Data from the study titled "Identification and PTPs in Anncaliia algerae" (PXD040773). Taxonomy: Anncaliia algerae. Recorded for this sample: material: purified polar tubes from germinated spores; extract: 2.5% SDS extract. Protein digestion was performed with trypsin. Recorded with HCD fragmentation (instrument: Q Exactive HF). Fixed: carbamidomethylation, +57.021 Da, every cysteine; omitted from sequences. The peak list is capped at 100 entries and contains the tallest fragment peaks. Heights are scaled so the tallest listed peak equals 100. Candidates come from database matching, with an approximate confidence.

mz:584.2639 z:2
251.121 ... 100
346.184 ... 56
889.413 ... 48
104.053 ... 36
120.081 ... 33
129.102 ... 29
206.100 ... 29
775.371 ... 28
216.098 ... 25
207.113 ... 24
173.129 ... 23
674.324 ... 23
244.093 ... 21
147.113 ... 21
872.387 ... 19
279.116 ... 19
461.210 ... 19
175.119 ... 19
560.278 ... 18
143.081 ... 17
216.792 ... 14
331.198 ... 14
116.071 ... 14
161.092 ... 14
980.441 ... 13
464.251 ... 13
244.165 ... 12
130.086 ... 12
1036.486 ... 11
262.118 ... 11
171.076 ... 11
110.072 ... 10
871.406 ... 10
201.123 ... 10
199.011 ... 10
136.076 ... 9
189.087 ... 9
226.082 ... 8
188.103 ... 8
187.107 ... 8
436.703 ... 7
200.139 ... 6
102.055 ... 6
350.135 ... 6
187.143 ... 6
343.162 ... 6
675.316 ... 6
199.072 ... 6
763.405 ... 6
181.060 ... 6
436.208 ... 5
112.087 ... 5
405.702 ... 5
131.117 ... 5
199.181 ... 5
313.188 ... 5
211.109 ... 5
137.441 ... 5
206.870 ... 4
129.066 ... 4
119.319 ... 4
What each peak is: {"y1": 175.119, "y3": 346.184, "y4": 461.210, "y5": 560.278, "y6": 674.324, "y7": 775.371, "y8": 889.413, "y9": 1036.486, "b2": 279.116, "y8-H2O": 871.406, "y8-NH3": 872.387, "y8-H2O 2+": 436.208, "a2": 251.121, "int. NT-CO": 188.103, "int. NT": 216.098, "int. FN": 262.118, "immonium M": 104.053, "immonium R-NH3": 112.087, "immonium F": 120.081}
Assignment: MFNTNVDGNR [99%]
Elemental formula: C47H74N16O17S
Calculated mass: 1166.5139 Da
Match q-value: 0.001
Organism: Anncaliia algerae
Order taken from the database: G8-N9